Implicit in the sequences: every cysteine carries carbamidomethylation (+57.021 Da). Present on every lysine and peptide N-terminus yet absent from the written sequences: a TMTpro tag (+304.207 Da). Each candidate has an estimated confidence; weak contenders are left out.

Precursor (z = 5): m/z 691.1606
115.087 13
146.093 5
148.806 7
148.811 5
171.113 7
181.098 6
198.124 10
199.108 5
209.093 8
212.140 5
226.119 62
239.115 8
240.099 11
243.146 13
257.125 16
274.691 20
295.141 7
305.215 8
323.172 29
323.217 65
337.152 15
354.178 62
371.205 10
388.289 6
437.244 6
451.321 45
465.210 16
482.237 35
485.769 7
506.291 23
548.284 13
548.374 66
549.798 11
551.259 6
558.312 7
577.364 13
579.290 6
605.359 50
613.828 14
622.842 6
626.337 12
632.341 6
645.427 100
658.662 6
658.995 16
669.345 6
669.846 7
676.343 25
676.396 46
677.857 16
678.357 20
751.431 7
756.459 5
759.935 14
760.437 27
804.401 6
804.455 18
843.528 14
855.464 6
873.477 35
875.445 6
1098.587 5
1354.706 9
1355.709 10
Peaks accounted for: 451.321 y1, 548.374 y2, 274.691 y2++, 645.427 y3, 323.217 y3++, 843.528 y5, 759.935 y11++, 506.291 b3, 605.359 b4, 676.396 b5, 804.455 b6, 873.477 b7-H3PO4, 1098.587 b9-H3PO4, 1354.706 b11-H3PO4, 577.364 a4, 171.113 internal VA, 181.098 internal PT-H2O, 198.124 internal PQ-CO, 199.108 internal PT, 226.119 internal PQ, 257.125 internal QQ, 323.172 internal QPP, 354.178 internal PQQ, 482.237 internal PQQQ, 548.284 internal PPQPQ, 579.290 internal PQQQP, 676.343 internal PQQQPP, 305.215 cleaved tag, 1355.709 b11-H3PO4 13C
Peptide call: GSGVAQS(ph)PQQQPQQQPPQPQQPTPPK, probability 90%
Mods: phosphorylation on S7 | Theoretical neutral mass: 3450.7542 Da | Precursor mass error: +3.6 ppm | Intensity explained: 71% | Protein: Phosphofurin acidic cluster sorting protein 1 (Pacs1, Q8K212) | Location: 22-47 | Measured neutral mass: 3450.767 Da | Residues whose order the peaks leave open: G1-G3, S7-Q15, P16-Q21, P22-T23

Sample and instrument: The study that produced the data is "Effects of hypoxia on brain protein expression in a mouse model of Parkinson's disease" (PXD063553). This sample is of Mus musculus origin. Substantia nigra lysed in urea/SDS EPPS buffer, reduced, alkylated, SP3 cleanup, Lys-C/trypsin digestion, TMTpro labelling and pooling; Fe-NTA phosphopeptide enrichment, flow-through for total proteome with basic reversed-phase fractionation; Orbitrap Fusion Lumos/Eclipse LC-MS/MS. Recorded for this sample: strain: C57BL/6J; material: substantia nigra; extract: phosphopeptide enrichment (Fe-NTA); method: TMTpro multiplex, Orbitrap LC-MS/MS; mixed conditions: alpha-synuclein monomer or preformed fibril injection, normoxia (21% oxygen) or hypoxia (11% oxygen). For digestion, trypsin was used. Fragmentation mode: HCD.